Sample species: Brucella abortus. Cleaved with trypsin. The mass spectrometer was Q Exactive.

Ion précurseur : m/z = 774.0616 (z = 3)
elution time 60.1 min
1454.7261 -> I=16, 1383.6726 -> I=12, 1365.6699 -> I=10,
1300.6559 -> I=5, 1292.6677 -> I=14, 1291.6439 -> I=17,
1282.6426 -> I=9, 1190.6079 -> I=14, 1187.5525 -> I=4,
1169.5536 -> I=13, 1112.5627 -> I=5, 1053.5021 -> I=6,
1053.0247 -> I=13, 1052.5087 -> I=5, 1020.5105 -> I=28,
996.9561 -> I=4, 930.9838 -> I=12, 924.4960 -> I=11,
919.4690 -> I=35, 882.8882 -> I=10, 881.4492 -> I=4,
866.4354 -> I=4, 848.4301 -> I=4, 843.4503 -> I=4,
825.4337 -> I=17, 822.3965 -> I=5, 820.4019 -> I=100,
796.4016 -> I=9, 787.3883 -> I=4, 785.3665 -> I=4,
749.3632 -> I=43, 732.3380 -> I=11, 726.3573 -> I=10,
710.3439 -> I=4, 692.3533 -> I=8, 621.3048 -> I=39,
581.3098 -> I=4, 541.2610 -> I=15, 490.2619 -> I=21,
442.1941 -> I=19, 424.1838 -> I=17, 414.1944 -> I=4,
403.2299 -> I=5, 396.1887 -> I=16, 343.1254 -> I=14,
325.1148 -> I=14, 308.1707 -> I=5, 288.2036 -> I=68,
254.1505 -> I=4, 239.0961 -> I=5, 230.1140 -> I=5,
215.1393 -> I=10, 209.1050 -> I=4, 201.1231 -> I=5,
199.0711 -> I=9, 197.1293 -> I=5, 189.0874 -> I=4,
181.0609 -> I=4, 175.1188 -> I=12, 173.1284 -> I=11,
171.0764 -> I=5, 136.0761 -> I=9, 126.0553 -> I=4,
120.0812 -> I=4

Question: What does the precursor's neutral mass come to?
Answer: The calculation (m/z − 1.00728) × 3 returns 2319.163 Da.

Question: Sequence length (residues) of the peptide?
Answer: It has 22 residues.

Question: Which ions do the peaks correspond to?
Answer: Imm-Y at 136.08 | TV-CO internal at 173.13 | y1 at 175.12 | a2 at 189.09 | LT-H2O internal at 197.13 | b2-H2O at 199.07 | TV internal at 201.12 | AH internal at 209.11 | LT internal at 215.14 | y2 at 288.20 | VAH internal at 308.17 | b4-H2O at 343.13 | y3 at 403.23 | b5-H2O at 442.19 | y4 at 490.26 | b6-H2O at 541.26 | y5 at 621.30 | b14-H2O²⁺ at 692.35 | y6-NH3 at 732.34 | y6 at 749.36 | y14-H2O²⁺ at 787.39 | y14²⁺ at 796.40 | y7 at 820.40 | b9-H2O at 848.43 | b9 at 866.44 | y16²⁺ at 881.45 | y8 at 919.47 | y17²⁺ at 930.98 | y9 at 1020.51 | b12-H2O at 1169.55 | b12 at 1187.55 | y11 at 1190.61 | b13-H2O at 1282.64 | y12 at 1291.64 | b13 at 1300.66 | b14-H2O at 1383.67 | y13 at 1454.73

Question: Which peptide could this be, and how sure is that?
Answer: ESGSVVVAHYTGLTVAQMSDLR
Chance of being right: 99%

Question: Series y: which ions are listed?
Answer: y1, y2, y3, y4, y5, y6, y7, y8, y9, y11, y12, y13, y14, y16 and y17.

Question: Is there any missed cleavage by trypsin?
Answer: No.

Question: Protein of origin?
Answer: Large ribosomal subunit protein uL10 (rplJ, P41107), residues 19 to 40.

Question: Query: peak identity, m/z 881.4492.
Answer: Ion y16²⁺ is the peak at m/z 881.4492: the last 16 residues (VAHYTGLTVAQMSDLR), charge 2+.